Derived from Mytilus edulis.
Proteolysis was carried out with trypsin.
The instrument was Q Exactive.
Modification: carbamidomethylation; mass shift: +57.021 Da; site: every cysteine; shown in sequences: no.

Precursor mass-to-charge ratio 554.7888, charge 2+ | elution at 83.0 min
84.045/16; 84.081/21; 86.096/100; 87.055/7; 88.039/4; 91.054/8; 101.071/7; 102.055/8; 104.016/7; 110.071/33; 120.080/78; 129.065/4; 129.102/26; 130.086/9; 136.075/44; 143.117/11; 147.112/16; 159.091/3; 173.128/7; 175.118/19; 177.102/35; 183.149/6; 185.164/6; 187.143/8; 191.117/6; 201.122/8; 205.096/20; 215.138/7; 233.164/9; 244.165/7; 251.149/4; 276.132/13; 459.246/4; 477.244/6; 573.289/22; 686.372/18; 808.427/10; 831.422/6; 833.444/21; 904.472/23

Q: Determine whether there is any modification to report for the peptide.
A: None.

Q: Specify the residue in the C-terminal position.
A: Arginine, i.e. R.

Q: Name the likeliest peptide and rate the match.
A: GFAFINFHR
Est. probability: 99%

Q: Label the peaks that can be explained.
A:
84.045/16 [n/a]; 84.081/21 [n/a]; 86.096/100 [immonium L/I]; 87.055/7 [immonium N]; 88.039/4 [n/a]; 91.054/8 [n/a]; 101.071/7 [n/a]; 102.055/8 [n/a]; 104.016/7 [n/a]; 110.071/33 [immonium H]; 120.080/78 [immonium F]; 129.065/4 [n/a]; 129.102/26 [n/a]; 130.086/9 [n/a]; 136.075/44 [n/a]; 143.117/11 [n/a]; 147.112/16 [n/a]; 159.091/3 [n/a]; 173.128/7 [n/a]; 175.118/19 [y1]; 177.102/35 [a2]; 183.149/6 [n/a]; 185.164/6 [n/a]; 187.143/8 [n/a]; 191.117/6 [n/a]; 201.122/8 [n/a]; 205.096/20 [b2]; 215.138/7 [n/a]; 233.164/9 [n/a]; 244.165/7 [n/a]; 251.149/4 [n/a]; 276.132/13 [b3]; 459.246/4 [y3]; 477.244/6 [n/a]; 573.289/22 [y4]; 686.372/18 [y5]; 808.427/10 [n/a]; 831.422/6 [n/a]; 833.444/21 [y6]; 904.472/23 [y7]

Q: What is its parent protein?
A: Eukaryotic translation initiation factor 3 subunit G (MEDL_42661, A0A8S3T8U1), residues 255 to 263; it is shared, with other genes numbering 1.

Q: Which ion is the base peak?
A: The ion immonium L/I accounts for m/z 86.096: the immonium ion of leucine or isoleucine.

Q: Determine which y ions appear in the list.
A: y1, y3, y4, y5, y6 and y7.